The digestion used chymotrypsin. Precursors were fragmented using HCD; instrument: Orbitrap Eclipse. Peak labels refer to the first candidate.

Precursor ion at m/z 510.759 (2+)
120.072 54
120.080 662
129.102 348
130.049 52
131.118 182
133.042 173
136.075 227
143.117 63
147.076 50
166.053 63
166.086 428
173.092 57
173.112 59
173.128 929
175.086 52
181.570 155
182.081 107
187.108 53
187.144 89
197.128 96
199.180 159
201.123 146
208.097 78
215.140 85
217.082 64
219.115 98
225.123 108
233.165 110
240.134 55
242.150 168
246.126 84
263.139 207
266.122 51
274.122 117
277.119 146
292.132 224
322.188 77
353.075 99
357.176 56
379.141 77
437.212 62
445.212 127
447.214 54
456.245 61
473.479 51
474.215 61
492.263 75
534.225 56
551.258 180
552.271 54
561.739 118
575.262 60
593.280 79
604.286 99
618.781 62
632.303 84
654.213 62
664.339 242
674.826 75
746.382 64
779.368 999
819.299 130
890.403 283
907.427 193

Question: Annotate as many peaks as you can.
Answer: 166.086 y1 +F, 322.188 y2 +R, 437.212 y3 +D, 551.258 y4 +N, 664.339 y5 +L, 779.368 y6 +D, 907.427 y7 +Q, 242.150 b2 +LQ, 357.176 b3 +D, 534.225 y4-NH3, 890.403 y7-NH3, 445.212 y7-H2O(2+), 225.123 b2-NH3, 120.080 imm. F

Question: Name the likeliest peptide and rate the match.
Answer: LQDLNDRF - very high